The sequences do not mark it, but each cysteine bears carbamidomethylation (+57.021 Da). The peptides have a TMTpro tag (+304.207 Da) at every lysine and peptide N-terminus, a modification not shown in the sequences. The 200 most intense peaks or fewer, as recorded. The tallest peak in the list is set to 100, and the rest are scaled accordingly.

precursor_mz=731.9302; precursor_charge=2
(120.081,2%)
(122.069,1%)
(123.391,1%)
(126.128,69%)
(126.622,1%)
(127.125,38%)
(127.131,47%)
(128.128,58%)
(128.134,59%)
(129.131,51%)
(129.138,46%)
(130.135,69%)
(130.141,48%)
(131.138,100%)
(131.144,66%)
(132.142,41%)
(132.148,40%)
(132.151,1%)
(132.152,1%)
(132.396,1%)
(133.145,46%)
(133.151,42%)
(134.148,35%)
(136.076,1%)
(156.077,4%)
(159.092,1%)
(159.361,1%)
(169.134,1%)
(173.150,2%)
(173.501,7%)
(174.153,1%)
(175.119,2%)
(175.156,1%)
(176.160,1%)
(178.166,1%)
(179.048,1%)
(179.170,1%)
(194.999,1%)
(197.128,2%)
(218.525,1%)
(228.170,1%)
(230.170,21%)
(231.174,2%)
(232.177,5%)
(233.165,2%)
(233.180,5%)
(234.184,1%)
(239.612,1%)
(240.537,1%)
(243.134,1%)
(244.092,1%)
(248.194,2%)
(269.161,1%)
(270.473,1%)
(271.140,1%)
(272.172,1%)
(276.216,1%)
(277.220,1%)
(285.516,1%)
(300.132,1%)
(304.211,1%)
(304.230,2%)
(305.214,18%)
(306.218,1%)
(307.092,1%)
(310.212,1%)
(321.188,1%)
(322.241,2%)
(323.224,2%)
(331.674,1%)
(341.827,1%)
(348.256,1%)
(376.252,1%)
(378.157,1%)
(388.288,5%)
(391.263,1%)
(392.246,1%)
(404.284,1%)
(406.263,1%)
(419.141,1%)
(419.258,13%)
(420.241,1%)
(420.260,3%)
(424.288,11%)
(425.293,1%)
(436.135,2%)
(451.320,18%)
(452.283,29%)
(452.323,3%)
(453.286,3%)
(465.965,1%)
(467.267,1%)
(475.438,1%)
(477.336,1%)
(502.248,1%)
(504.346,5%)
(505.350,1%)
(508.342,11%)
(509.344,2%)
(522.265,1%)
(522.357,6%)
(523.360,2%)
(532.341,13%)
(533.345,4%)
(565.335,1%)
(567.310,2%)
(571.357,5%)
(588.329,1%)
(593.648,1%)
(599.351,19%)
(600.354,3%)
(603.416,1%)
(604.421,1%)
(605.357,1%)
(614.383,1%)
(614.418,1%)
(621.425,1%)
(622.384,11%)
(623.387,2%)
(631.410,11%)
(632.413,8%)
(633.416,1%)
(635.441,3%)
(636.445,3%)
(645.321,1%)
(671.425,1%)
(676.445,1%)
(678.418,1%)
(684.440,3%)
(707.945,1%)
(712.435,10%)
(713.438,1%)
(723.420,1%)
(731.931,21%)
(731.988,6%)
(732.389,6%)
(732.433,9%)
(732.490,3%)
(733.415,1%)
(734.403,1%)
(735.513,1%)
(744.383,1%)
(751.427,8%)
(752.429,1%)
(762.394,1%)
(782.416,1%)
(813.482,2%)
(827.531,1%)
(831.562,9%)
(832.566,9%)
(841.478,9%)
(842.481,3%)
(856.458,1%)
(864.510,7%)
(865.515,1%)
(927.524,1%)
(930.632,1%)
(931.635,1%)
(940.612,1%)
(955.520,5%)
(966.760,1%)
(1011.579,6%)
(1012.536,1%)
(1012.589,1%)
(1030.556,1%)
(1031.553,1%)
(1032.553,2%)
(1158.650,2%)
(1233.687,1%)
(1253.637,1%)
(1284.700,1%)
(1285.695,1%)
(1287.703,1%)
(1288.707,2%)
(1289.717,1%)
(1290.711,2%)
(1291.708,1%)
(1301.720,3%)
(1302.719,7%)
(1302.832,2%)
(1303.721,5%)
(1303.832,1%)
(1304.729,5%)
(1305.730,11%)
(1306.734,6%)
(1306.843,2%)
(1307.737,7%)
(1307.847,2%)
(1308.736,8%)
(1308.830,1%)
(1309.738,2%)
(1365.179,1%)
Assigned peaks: 120.081 = imm(F) | 126.128 = tag reporter | 127.125 = tag reporter | 127.131 = tag reporter | 128.128 = tag reporter | 128.134 = tag reporter | 129.131 = tag reporter | 129.138 = tag reporter | 130.135 = tag reporter | 130.141 = tag reporter | 131.138 = tag reporter | 131.144 = tag reporter | 132.142 = tag reporter | 132.148 = tag reporter | 132.151 = tag reporter | 132.152 = tag reporter | 133.145 = tag reporter | 133.151 = tag reporter | 134.148 = tag reporter | 305.214 = tag ion | 306.218 = tag ion 13C | 424.288 = a1 | 425.293 = a1 13C | 451.320 = y1 | 452.283 = b1 | 452.323 = y1 13C | 453.286 = b1 13C | 508.342 = y2 | 509.344 = y2 13C | 571.357 = a2 | 599.351 = b2 | 600.354 = b2 13C | 605.357 = y3-NH3 | 622.384 = y3 | 623.387 = y3 13C | 684.440 = a3 | 712.435 = b3 | 713.438 = b3 13C | 723.420 = parent-NH3(2+) | 731.931 = parent(2+) | 732.433 = parent(2+) 13C | 733.415 = y4-H2O | 734.403 = y4-NH3 | 751.427 = y4 | 752.429 = y4 13C | 813.482 = a4 | 841.478 = b4 | 842.481 = b4 13C | 864.510 = y5 | 865.515 = y5 13C | 927.524 = a5 | 955.520 = b5 | 1011.579 = y6 | 1012.536 = b6 | 1012.589 = y6 13C
Candidate peptides:
* FFLENGK (confidence 99%)
Calculated monoisotopic mass: 1461.8477 Da
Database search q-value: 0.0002
Protein: Synaptic vesicle glycoprotein 2A (Sv2a, Q02563)
Measured neutral mass: 1461.846 Da

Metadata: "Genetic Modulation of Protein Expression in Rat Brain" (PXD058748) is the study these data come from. Organism: Rattus norvegicus. Conditions of this sample: material: whole brain. Cleavage enzyme: trypsin. Instrument used: Orbitrap Fusion. Fragmentation used: HCD.